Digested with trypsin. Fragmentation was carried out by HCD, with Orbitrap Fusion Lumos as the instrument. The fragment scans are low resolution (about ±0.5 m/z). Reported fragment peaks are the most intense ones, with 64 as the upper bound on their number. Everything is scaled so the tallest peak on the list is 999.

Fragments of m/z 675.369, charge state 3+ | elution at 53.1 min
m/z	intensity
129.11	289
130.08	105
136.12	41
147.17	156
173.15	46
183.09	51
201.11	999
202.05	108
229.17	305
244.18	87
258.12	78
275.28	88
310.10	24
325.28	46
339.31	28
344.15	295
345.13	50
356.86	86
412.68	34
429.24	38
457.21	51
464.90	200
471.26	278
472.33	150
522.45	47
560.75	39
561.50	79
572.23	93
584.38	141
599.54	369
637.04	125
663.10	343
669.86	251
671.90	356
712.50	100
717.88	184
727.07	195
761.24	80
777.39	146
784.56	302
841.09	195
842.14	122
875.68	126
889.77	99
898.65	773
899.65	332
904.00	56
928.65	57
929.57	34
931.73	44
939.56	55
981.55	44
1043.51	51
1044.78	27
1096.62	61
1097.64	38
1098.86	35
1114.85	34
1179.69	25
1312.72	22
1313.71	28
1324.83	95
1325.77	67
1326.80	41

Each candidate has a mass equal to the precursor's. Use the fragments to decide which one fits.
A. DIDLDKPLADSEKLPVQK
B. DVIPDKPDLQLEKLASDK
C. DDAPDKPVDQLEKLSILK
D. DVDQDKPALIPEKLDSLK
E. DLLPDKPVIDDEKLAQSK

Candidate A.

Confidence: confident
What each peak is: 129.11 -> y_1-18; 147.17 -> y_1; 201.11 -> a_2; 229.17 -> b_2; 258.12 -> y_2-17; 275.28 -> y_2; 344.15 -> b_3; 356.86 -> y_6^2+; 429.24 -> a_4; 457.21 -> b_4; 464.90 -> y_8^2+; 471.26 -> y_4; 522.45 -> y_9^2+; 572.23 -> b_5; 584.38 -> y_5; 599.54 -> y_16^3+; 637.04 -> y_17^3+; 663.10 -> y_12^2+; 712.50 -> y_6; 717.88 -> y_13-18^2+; 727.07 -> y_13^2+; 777.39 -> b_14^2+; 784.56 -> y_14^2+; 841.09 -> y_15^2+; 875.68 -> b_16^2+; 898.65 -> y_16^2+; 928.65 -> y_8; 929.57 -> y_8 M+1; 939.56 -> b_17^2+; 981.55 -> b_9; 1043.51 -> y_9; 1312.72 -> b_12; 1324.83 -> y_12; 1325.77 -> y_12 M+1